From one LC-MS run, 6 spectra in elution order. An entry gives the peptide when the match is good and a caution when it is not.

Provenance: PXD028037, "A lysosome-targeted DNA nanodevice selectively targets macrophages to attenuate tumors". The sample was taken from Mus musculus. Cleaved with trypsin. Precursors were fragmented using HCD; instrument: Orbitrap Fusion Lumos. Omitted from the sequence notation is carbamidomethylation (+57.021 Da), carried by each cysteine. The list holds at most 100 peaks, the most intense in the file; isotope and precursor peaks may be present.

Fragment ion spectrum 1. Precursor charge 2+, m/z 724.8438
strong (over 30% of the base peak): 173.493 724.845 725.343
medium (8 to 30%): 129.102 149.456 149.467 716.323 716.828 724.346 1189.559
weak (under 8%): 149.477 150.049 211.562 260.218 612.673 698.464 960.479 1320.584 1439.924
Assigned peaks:
| m/z | ion |
|---|---|
| 129.102 | y1-18 |
| 716.323 | parent-17^2 |
| 716.828 | parent-17^2+i |
| 724.845 | parent^2 |
| 725.343 | parent^2+i |
| 960.479 | y11 |
| 1189.559 | y13 |
| 1320.584 | y14 |
Putative IDs:
  KMNDSNSSGAGGPVK | about even, 60%
  something else | about even, 40%

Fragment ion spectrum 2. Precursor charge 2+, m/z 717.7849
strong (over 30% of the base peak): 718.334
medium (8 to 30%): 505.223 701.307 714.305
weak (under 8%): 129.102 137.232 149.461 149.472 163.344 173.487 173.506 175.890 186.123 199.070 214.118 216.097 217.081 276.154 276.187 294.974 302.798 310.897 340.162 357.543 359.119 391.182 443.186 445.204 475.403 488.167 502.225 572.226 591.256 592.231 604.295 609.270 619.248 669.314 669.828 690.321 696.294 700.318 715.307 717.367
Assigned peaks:
| m/z | ion |
|---|---|
| 199.070 | b2-17 |
| 216.097 | b2 |
| 217.081 | y2-17 |
| 340.162 | internal-PGGQ |
| 445.204 | y5 |
| 488.167 | b5-17 |
| 502.225 | y6 |
| 696.294 | y8-18 |
| 714.305 | y8 |
| 715.307 | y8+i |
Putative IDs:
  SQSSDSEPDGPGGQS | highly likely, 90%
PTMs: none | Explained intensity: 17% | Order not shown by the fragments: S1-Q2, S3-E7, P8-D9, P11-S15

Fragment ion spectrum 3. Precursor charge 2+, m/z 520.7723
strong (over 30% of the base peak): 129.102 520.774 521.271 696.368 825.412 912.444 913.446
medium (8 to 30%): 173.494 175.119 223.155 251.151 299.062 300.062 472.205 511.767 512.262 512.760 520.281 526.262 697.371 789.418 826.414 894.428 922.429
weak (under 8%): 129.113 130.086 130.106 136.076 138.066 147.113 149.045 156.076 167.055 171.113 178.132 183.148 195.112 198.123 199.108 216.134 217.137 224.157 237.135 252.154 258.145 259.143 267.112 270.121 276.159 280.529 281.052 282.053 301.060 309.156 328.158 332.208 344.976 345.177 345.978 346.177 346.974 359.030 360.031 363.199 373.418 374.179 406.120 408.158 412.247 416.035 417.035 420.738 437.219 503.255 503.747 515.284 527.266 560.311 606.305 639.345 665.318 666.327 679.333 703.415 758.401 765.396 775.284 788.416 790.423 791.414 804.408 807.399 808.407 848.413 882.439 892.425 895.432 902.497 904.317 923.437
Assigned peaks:
| m/z | ion |
|---|---|
| 129.113 | imm R |
| 136.076 | imm Y |
| 171.113 | internal-GL |
| 175.119 | y1 |
| 198.123 | b2-18 |
| 199.108 | b2-17 |
| 216.134 | b2 |
| 258.145 | b5^2 |
| 259.143 | y2-17 |
| 345.177 | b3 |
| 363.199 | y3 |
| 511.767 | parent-18^2 |
| 512.262 | parent-17^2 |
| 512.760 | parent-17^2+i |
| 515.284 | b5 |
| 520.774 | parent^2 |
| 521.271 | parent^2+i |
| 526.262 | y4 |
| 527.266 | y4+i |
| 639.345 | y5 |
| 696.368 | y6 |
| 697.371 | y6+i |
| 807.399 | y7-18 |
| 808.407 | y7-18+i |
| 825.412 | y7 |
| 826.414 | y7+i |
| 848.413 | b8-18 |
| 894.428 | y8-18 |
| 895.432 | y8-18+i |
| 912.444 | y8 |
| 913.446 | y8+i |
Putative IDs:
  KSEGLYSTR | almost certain, 99%
PTMs: none | Explained intensity: 62% | Order not shown by the fragments: S7-T8

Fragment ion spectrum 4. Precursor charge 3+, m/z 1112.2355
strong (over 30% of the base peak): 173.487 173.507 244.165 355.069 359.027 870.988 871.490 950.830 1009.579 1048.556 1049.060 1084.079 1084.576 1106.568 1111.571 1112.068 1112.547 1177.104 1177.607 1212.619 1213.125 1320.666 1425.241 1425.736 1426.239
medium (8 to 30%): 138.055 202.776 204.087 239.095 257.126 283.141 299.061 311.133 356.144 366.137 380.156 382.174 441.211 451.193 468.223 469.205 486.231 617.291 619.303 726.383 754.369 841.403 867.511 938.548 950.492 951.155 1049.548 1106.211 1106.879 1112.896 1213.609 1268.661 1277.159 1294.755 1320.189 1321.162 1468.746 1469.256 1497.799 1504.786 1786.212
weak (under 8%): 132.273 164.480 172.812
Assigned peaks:
| m/z | ion |
|---|---|
| 244.165 | y2 |
| 257.126 | b3 |
| 311.133 | b4-17 |
| 356.144 | internal-PEE |
| 382.174 | b5-17 |
| 468.223 | b6-18 |
| 469.205 | b6-17 |
| 486.231 | b6 |
| 867.511 | y8 |
| 870.988 | y17^2 |
| 871.490 | y17^2+i |
| 938.548 | y9 |
| 1009.579 | y10 |
| 1048.556 | y20^2 |
| 1049.060 | y20^2+i |
| 1084.079 | y21^2 |
| 1084.576 | y21^2+i |
| 1106.211 | parent-18^3 |
| 1106.568 | parent-17^3 |
| 1177.104 | y23^2 |
| 1177.607 | y23^2+i |
| 1212.619 | y24^2 |
| 1213.125 | y24^2+i |
| 1294.755 | y13 |
| 1320.189 | y26^2 |
| 1425.241 | y28^2 |
| 1425.736 | y28^2+i |
| 1426.239 | y28^2+2i |
| 1468.746 | y29^2 |
| 1469.256 | y29^2+i |
Putative IDs:
  QGAAASPLSQAGEAPEEPSVYATLAAARPEAVPK | highly likely, 90%
PTMs: none | Explained intensity: 55% | Order not shown by the fragments: Q1-A3, P7-L8, S9-Q10, G12-E13, P15-E17, P18-Y21, A22-L24, A27-V32, P33-K34

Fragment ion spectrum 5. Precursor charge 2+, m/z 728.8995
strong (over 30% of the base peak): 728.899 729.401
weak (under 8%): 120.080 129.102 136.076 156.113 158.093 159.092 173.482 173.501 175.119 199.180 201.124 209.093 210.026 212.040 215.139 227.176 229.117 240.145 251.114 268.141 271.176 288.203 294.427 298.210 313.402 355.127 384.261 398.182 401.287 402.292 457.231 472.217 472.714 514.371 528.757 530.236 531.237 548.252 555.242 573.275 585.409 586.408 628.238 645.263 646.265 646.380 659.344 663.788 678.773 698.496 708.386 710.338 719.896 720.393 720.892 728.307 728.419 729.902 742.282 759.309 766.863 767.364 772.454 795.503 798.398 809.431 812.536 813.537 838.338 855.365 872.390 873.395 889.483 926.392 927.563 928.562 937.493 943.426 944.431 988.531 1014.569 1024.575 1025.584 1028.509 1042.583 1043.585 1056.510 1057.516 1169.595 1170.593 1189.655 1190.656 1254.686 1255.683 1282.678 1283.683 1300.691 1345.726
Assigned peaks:
| m/z | ion |
|---|---|
| 120.080 | imm F |
| 158.093 | y1-17 |
| 175.119 | y1 |
| 199.180 | internal-IL-28 |
| 227.176 | internal-IL |
| 240.145 | a2 |
| 251.114 | b2-17 |
| 268.141 | b2 |
| 271.176 | y2-17 |
| 288.203 | y2 |
| 298.210 | internal-LAI |
| 384.261 | y3-17 |
| 398.182 | b3-17 |
| 401.287 | y3 |
| 402.292 | y3+i |
| 472.217 | b8^2 |
| 472.714 | b8^2+i |
| 514.371 | y4 |
| 528.757 | b9^2 |
| 530.236 | b4 |
| 531.237 | b4+i |
| 585.409 | y5 |
| 586.408 | y5+i |
| 628.238 | b5-17 |
| 645.263 | b5 |
| 646.265 | b5+i |
| 698.496 | y6 |
| 719.896 | parent-18^2 |
| 720.393 | parent-17^2 |
| 720.892 | parent-17^2+i |
| 728.899 | parent^2 |
| 729.401 | parent^2+i |
| 729.902 | parent^2+2i |
| 742.282 | b6-17 |
| 759.309 | b6 |
| 795.503 | y7-17 |
| 812.536 | y7 |
| 813.537 | y7+i |
| 855.365 | b7-17 |
| 872.390 | b7 |
| 873.395 | b7+i |
| 926.392 | b8-17 |
| 927.563 | y8 |
| 928.562 | y8+i |
| 943.426 | b8 |
| 944.431 | b8+i |
| 1024.575 | y9-18 |
| 1025.584 | y9-18+i |
| 1028.509 | a9 |
| 1042.583 | y9 |
| 1043.585 | y9+i |
| 1056.510 | b9 |
| 1057.516 | b9+i |
| 1169.595 | b10 |
| 1170.593 | b10+i |
| 1189.655 | y10 |
| 1190.656 | y10+i |
| 1254.686 | a11 |
| 1255.683 | a11+i |
| 1282.678 | b11 |
| 1283.683 | b11+i |
Putative IDs:
  [-17.0265]-QRFDDNLAILLR | almost certain, 99%
PTMs: cyclisation to pyroglutamate on the N-terminus | Explained intensity: 95% | Order not shown by the fragments: Q1-R2

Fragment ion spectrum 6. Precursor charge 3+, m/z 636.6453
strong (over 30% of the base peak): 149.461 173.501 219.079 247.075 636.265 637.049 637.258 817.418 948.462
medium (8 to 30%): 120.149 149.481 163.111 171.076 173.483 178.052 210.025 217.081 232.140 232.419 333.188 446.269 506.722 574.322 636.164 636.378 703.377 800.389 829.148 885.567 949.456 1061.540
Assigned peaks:
| m/z | ion |
|---|---|
| 217.081 | internal-SE |
| 219.079 | a2 |
| 232.140 | y2 |
| 247.075 | b2 |
| 333.188 | y3 |
| 446.269 | y4 |
| 574.322 | y5 |
| 703.377 | y6 |
| 800.389 | y7-17 |
| 817.418 | y7 |
| 948.462 | y8 |
| 1061.540 | y9 |
Putative IDs:
  DMLSELSAIMNEQITGR | almost certain, 99%
PTMs: none | Explained intensity: 36% | Order not shown by the fragments: D1-M2, L3-A8, G16-R17